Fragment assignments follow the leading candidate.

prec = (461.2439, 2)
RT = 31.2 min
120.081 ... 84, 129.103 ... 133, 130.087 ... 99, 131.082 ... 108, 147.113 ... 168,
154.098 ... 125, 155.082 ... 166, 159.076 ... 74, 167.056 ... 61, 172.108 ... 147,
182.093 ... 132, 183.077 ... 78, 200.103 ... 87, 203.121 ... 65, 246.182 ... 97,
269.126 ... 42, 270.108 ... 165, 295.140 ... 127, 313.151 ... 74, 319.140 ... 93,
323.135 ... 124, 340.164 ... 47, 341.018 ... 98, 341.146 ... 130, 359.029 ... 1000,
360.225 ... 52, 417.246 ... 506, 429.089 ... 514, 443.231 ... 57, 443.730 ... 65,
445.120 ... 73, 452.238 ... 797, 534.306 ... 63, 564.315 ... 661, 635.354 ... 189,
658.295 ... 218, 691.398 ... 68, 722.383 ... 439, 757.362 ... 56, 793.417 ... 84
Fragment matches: y1 (147.113), y2 (246.182), y3 (360.225), y4 (417.246), y5 (564.315), y6 (635.354), y7 (722.383), y8 (793.417), b2 (200.103), y1-18 (129.103), y1-17 (130.087), b2-18 (182.093), b2-17 (183.077), b3-18 (269.126), b3-17 (270.108), b4-18 (340.164), b4-17 (341.146), b7-18 (658.295), b8-18 (757.362), a2 (172.108), precursor-18^2 (452.238), int(AS-28) (131.082), int(AS) (159.076), int(FGN) (319.140), imm. F (120.081)
Candidates:
- QASAFGNVK (confidence 99%)
Mods: none; Molecular formula: C40H64N12O13; Precursor mass error: +1.8 ppm; Share of listed intensity explained: 64%; Source protein: Rho-related BTB domain-containing protein 3 (RHOBTB3, O94955); Stretches of unproven order: none

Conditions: Sample: Homo sapiens. Which fragmentation method? HCD.